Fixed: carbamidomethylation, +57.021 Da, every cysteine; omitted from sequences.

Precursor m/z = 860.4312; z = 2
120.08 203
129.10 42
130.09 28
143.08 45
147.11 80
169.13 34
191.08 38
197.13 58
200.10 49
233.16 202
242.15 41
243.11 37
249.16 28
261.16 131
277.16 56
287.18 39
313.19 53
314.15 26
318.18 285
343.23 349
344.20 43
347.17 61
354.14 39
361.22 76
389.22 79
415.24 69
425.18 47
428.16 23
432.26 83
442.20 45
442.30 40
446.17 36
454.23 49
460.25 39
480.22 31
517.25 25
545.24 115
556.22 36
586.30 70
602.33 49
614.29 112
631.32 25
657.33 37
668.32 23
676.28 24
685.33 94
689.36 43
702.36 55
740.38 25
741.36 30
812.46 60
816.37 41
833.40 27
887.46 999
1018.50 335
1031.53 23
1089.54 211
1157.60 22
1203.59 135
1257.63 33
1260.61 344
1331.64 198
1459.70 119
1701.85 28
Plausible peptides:
* FLGAAGNAMPTSCVPVK [99%]
Formula: C75H122N20O22S2
Calculated monoisotopic mass: 1718.8484 Da
Precursor error: -0.3 ppm
Share of listed intensity explained: 83%
Cleavages seen: 13 of 16
Order not shown by the fragments: F1-L2, P10-T11, P15-V16
Fragment annotation: 147.11 is y1; 343.23 is y3; 442.30 is y4; 602.33 is y5; 689.36 is y6; 887.46 is y8; 1018.50 is y9; 1089.54 is y10; 1203.59 is y11; 1260.61 is y12; 1331.64 is y13; 1459.70 is y15; 261.16 is b2; 318.18 is b3; 389.22 is b4; 460.25 is b5; 631.32 is b7; 702.36 is b8; 833.40 is b9; 129.10 is y1-H2O; 130.09 is y1-NH3; 614.29 is b7-NH3; 685.33 is b8-NH3; 816.37 is b9-NH3; 233.16 is a2; 361.22 is a4; 432.26 is a5; 143.08 is AA internal; 169.13 is VP-CO internal; 197.13 is VP internal; 200.10 is GAA internal; 242.15 is LGA internal; 243.11 is AGN internal; 313.19 is LGAA internal; 314.15 is AAGN internal; 446.17 is PTSC internal; 545.24 is PTSCV internal; 120.08 is imm. F

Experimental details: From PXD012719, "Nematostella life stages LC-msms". Sample: Nematostella vectensis. Enzyme: trypsin. The measurements were made on Q Exactive. The peak lists were processed by MaxQuant, which moves fragments of known charge to their 1+ m/z.